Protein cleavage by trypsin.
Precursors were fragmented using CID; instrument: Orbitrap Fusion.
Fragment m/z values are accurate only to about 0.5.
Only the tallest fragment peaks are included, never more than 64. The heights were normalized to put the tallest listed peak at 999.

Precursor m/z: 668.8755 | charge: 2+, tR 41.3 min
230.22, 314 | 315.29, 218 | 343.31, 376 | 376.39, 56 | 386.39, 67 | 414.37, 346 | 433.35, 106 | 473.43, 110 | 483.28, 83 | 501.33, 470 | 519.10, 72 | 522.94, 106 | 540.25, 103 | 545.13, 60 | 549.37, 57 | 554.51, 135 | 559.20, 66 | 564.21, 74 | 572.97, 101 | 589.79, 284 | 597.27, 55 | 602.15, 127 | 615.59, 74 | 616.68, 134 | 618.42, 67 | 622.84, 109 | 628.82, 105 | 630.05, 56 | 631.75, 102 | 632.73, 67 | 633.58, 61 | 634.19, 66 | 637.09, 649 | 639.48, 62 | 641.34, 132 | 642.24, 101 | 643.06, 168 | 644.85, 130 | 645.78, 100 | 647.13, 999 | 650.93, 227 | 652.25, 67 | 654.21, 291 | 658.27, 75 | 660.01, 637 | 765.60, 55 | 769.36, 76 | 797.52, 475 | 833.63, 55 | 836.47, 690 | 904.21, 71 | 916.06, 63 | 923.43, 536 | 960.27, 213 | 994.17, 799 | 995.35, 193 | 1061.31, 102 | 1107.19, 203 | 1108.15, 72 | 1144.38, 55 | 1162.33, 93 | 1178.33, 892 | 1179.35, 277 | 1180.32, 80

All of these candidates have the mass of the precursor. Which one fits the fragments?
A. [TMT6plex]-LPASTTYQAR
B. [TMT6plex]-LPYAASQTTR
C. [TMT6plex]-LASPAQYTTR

It's C: [TMT6plex]-LASPAQYTTR. The matched b and y ions number 3 for A, 5 for B and 11 for C.

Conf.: firm, 99%
Peak assignments: 836.47 (y7), 660.01 (parent-H2O 2+), 923.43 (y8), 797.52 (b6), 501.33 (b3), 343.31 (b1), 414.37 (b2), 315.29 (a1), 473.43 (a3), 540.25 (y4), 483.28 (b3-H2O), 386.39 (a2)